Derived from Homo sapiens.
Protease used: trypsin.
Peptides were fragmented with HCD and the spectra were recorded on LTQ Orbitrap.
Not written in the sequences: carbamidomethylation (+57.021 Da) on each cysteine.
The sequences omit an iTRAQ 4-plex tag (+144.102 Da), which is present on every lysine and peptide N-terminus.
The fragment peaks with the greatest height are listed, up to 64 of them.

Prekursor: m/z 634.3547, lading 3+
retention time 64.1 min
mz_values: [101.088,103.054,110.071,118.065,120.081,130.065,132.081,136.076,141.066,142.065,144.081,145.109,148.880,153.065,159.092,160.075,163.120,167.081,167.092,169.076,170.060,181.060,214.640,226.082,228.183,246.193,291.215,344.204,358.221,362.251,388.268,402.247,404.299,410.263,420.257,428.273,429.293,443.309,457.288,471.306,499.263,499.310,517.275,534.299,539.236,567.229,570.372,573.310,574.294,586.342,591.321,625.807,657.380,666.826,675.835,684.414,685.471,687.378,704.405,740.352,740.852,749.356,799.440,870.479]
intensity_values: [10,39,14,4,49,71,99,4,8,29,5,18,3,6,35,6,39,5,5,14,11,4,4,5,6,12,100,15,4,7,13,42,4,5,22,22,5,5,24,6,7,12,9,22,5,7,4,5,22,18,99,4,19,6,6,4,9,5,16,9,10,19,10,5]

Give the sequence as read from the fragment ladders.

Charge 3+ and m/z 634.3547 put the neutral mass of the precursor at 1900.042 Da.

y ladder as read from the C-terminus, with water plus a proton (19.018) as the base:
y1 291.215: +272.197 = K(+144.10)
y2 428.273: +137.058 = H
y3 499.310: +71.037 = A
y4 586.342: +87.032 = S
y5 657.380: +71.038 = A
Remaining mass between the last y ion and MH+: 1243.67 = a gap, not read here

b ladder, starting at 1.007 for a proton, read from the N-terminus:
b2 344.204: +343.197 = a gap (could be A + Q, after taking off the terminal +144.10, in either order)
b3 457.288: +113.084 = L/I
b4 570.372: +113.084 = L/I
b5 684.414: +114.042 = N
b6 799.440: +115.026 = D
b7 870.479: +71.039 = A

The complement of y 657.380 lies 374.20 from b 870.479: a gap, not read here

Reading, N- to C-terminus: [343.197 Da]LLNDA[374.20 Da]ASAHK (unresolved stretches are given as masses). Leu and Ile weigh the same, so both are written L.

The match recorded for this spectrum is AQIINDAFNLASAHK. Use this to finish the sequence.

The gap of 343.197 is [iTRAQ4plex]-AQ, calculated 343.198.
The gap of 374.20 is FNL, calculated 374.195.
The peptide's calculated mass is 1900.041 Da.

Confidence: 0.99
Explained peaks:
  291.215 y1 +K
  428.273 y2 +H
  214.640 y2^2
  499.310 y3 +A
  586.342 y4 +S
  657.380 y5 +A
  344.204 b2 +AQ
  457.288 b3 +I
  570.372 b4 +I
  684.414 b5 +N
  799.440 b6 +D
  870.479 b7 +A
  410.263 y2-18
  429.293 a3
  110.071 imm H
  120.081 imm F
  145.109 cleaved tag